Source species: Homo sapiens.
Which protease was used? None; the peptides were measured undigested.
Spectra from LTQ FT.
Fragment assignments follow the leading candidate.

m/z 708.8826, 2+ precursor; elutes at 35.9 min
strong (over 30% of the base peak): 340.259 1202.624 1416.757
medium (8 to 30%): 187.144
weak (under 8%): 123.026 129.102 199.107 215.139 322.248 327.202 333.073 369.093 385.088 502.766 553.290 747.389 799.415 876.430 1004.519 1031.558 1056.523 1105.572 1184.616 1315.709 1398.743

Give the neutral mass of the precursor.
Evaluating 2 × (m/z − 1.00728) gives 1415.751 Da.

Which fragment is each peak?
747.39: y(6), 876.43: y(7) +E, 1004.52: y(8) +K, 502.77: y(8)^2, 1105.57: y(9) +T, 553.29: y(9)^2, 1202.62: y(10) +P, 1315.71: y(11) +L, 215.14: b(2) +TL, 129.10: y(1)-H2O, 1184.62: y(10)-H2O, 187.14: a(2), 1416.76: parent, 199.11: internal-PT, 327.20: internal-PTK

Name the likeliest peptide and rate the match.
TLPTKETIEQEK
Estimated confidence: confident

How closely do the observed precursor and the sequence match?
Calculation gives m/z 708.8827, hence an error of -0.1 ppm.

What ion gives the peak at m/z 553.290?
m/z 553.290 is labelled y(9)^2, which refers to the last 9 residues (TKETIEQEK), charge 2+.

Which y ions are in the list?
y6, y7, y8, y9, y10 and y11.

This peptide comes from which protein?
Thymosin beta-10 (TMSB10, P63313), residues 28 to 39.